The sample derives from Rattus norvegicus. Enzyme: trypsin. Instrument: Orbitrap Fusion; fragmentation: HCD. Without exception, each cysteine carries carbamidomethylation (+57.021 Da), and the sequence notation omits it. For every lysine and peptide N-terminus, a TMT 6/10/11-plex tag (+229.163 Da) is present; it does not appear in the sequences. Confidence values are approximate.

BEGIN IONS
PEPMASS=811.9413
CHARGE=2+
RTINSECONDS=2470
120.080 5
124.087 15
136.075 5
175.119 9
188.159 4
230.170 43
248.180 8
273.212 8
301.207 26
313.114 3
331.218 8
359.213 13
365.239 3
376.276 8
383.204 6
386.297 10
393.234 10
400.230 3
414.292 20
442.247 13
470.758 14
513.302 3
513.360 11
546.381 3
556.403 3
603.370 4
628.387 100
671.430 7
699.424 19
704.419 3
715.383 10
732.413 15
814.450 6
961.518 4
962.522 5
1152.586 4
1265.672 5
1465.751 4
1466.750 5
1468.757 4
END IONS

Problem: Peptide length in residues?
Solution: 13 residues.

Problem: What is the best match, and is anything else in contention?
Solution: ELGGEVFYVGPAR
Estimated confidence: high
Other possibilities: none close

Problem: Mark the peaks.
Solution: imm(F) at 120.080; imm(Y) at 136.075; y1 at 175.119; intact tag at 230.170; a1 at 331.218; b1 at 359.213; y4-NH3 at 383.204; y4 at 400.230; b5 at 715.383; b6 at 814.450; b7 at 961.518; b7 13C at 962.522

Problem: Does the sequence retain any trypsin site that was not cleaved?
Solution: Zero missed sites.

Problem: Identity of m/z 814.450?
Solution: Ion b6 is the peak at m/z 814.450: the first 6 residues (ELGGEV), charge 1+.

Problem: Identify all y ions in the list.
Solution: y1 and y4.

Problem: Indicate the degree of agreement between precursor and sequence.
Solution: Since the calculated m/z is 811.9406, the error works out to +0.8 ppm.